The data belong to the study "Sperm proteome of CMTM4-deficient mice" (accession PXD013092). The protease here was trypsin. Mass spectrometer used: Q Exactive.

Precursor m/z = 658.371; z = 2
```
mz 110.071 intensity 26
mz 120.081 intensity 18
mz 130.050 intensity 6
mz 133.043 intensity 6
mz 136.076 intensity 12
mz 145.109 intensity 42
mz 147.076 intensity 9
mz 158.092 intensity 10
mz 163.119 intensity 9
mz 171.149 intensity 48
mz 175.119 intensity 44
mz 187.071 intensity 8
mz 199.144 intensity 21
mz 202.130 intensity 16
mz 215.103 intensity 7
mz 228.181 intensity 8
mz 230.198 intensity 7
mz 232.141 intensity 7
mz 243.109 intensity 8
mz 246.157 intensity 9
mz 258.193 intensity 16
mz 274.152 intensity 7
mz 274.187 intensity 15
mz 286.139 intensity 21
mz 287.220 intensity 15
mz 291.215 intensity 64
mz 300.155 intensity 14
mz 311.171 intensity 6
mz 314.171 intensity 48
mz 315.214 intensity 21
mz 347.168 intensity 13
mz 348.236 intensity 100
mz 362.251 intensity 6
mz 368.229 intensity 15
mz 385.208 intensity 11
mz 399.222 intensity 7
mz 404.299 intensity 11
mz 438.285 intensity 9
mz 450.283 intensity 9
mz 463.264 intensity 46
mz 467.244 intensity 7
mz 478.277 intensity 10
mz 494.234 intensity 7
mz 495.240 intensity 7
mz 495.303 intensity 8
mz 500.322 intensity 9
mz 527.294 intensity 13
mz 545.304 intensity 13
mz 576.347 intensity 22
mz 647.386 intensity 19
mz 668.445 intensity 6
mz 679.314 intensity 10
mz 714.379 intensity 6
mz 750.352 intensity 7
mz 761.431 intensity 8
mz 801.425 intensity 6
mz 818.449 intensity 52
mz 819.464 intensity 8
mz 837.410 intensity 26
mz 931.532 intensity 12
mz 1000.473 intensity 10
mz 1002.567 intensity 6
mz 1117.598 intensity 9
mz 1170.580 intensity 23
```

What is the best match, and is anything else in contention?
* VVDALGNAIDGK[+144.1021] | high, 99%

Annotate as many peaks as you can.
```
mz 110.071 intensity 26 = ?
mz 120.081 intensity 18 = ?
mz 130.050 intensity 6 = ?
mz 133.043 intensity 6 = ?
mz 136.076 intensity 12 = ?
mz 145.109 intensity 42 = cleaved tag
mz 147.076 intensity 9 = ?
mz 158.092 intensity 10 = ?
mz 163.119 intensity 9 = ?
mz 171.149 intensity 48 = a(2)
mz 175.119 intensity 44 = ?
mz 187.071 intensity 8 = DA internal
mz 199.144 intensity 21 = b(2)
mz 202.130 intensity 16 = ?
mz 215.103 intensity 7 = VD internal
mz 228.181 intensity 8 = ?
mz 230.198 intensity 7 = ?
mz 232.141 intensity 7 = ?
mz 243.109 intensity 8 = GNA internal
mz 246.157 intensity 9 = ?
mz 258.193 intensity 16 = ?
mz 274.152 intensity 7 = ?
mz 274.187 intensity 15 = y(1)-17
mz 286.139 intensity 21 = VDA internal
mz 287.220 intensity 15 = ?
mz 291.215 intensity 64 = y(1)
mz 300.155 intensity 14 = DAL internal
mz 311.171 intensity 6 = ?
mz 314.171 intensity 48 = b(3)
mz 315.214 intensity 21 = ?
mz 347.168 intensity 13 = ?
mz 348.236 intensity 100 = y(2)
mz 362.251 intensity 6 = ?
mz 368.229 intensity 15 = ?
mz 385.208 intensity 11 = b(4)
mz 399.222 intensity 7 = VDAL internal
mz 404.299 intensity 11 = ?
mz 438.285 intensity 9 = ?
mz 450.283 intensity 9 = ?
mz 463.264 intensity 46 = y(3)
mz 467.244 intensity 7 = ?
mz 478.277 intensity 10 = ?
mz 494.234 intensity 7 = ?
mz 495.240 intensity 7 = ?
mz 495.303 intensity 8 = ?
mz 500.322 intensity 9 = ?
mz 527.294 intensity 13 = ?
mz 545.304 intensity 13 = ?
mz 576.347 intensity 22 = y(4)
mz 647.386 intensity 19 = y(5)
mz 668.445 intensity 6 = ?
mz 679.314 intensity 10 = ?
mz 714.379 intensity 6 = ?
mz 750.352 intensity 7 = ?
mz 761.431 intensity 8 = y(6)
mz 801.425 intensity 6 = y(7)-17
mz 818.449 intensity 52 = y(7)
mz 819.464 intensity 8 = ?
mz 837.410 intensity 26 = ?
mz 931.532 intensity 12 = y(8)
mz 1000.473 intensity 10 = ?
mz 1002.567 intensity 6 = y(9)
mz 1117.598 intensity 9 = y(10)
mz 1170.580 intensity 23 = ?
```

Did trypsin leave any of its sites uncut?
Zero missed sites.

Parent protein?
ATP synthase F(1) complex subunit alpha, mitochondrial (Atp5f1a, Q03265), residues 150 to 161.

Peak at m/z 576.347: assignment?
The ion observed at m/z 576.347 is y(4). It represents the last 4 residues (IDGK), charge 1+.

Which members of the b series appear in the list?
b2, b3 and b4.